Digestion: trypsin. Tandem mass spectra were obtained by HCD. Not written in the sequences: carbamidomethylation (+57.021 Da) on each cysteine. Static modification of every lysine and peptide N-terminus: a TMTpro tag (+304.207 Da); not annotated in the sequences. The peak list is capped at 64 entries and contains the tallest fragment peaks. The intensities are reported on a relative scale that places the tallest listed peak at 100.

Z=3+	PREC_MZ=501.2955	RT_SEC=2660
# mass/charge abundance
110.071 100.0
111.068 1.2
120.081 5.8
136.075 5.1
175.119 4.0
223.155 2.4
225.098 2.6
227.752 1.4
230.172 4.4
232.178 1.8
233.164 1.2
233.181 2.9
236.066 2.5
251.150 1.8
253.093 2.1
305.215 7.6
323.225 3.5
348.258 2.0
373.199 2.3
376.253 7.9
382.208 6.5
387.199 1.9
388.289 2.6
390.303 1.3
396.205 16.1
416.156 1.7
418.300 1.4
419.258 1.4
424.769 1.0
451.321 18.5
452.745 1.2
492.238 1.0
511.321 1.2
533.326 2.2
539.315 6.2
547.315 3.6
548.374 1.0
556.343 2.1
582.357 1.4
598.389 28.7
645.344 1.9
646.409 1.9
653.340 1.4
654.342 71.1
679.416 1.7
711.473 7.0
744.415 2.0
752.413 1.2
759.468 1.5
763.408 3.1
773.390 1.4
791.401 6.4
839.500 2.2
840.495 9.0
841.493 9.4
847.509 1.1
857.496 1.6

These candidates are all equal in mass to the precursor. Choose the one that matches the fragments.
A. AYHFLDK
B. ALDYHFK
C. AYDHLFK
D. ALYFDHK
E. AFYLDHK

Chosen: C (AYDHLFK).

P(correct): 99%
Interpreted peaks:
Imm-H: 110.071
b3: 654.342
y2: 598.389
y1: 451.321
b4²⁺: 396.205
b1: 376.253
cleaved tag: 305.215
y3: 711.473
b4: 791.401
b2: 539.315
Imm-F: 120.081
Imm-Y: 136.075
a4: 763.408
DH-CO internal: 225.098
HL-CO internal: 223.155
DH internal: 253.093
a1: 348.258
b4-H2O²⁺: 387.199
HL internal: 251.150
YDH internal: 416.156
b4-H2O: 773.390
a2: 511.321
b5²⁺: 452.745
y4²⁺: 424.769